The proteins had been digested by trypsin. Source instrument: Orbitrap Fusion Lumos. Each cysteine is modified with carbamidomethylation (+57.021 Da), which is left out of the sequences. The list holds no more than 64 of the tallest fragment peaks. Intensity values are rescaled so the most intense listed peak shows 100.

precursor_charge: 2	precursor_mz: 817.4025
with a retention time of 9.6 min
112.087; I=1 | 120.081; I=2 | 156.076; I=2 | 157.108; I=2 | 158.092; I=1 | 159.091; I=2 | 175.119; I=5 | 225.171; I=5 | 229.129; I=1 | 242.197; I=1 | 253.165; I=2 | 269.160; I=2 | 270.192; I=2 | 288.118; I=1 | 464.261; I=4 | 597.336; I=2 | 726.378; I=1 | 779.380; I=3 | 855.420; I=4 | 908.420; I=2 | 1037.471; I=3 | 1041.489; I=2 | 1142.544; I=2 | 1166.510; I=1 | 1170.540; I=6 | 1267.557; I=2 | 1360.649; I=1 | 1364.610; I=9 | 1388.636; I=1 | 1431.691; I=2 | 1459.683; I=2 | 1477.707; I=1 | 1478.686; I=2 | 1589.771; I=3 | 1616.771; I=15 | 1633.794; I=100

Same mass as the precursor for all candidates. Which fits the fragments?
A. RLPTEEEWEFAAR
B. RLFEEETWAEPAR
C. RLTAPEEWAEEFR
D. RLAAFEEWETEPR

Pick A, RLPTEEEWEFAAR. Ion types: b and y; matched: 16 for A, 6 for B, 5 for C and 5 for D.

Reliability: 99%
Fragment assignments: precursor (1633.794); y11 (1364.610); b9 (1170.540); y1 (175.119); b7 (855.420); y4 (464.261); y6 (779.380); y8 (1037.471); y1-H2O (157.108); b8 (1041.489); F immonium (120.081); y7 (908.420); a12 (1431.691); a9 (1142.544); b2 (270.192); W immonium (159.091); y10 (1267.557); b12 (1459.683); b2-NH3 (253.165); b5 (597.336); y2-NH3 (229.129); y9 (1166.510); b6 (726.378); a2 (242.197); y1-NH3 (158.092); a11 (1360.649); b11 (1388.636); R-NH3 immonium (112.087)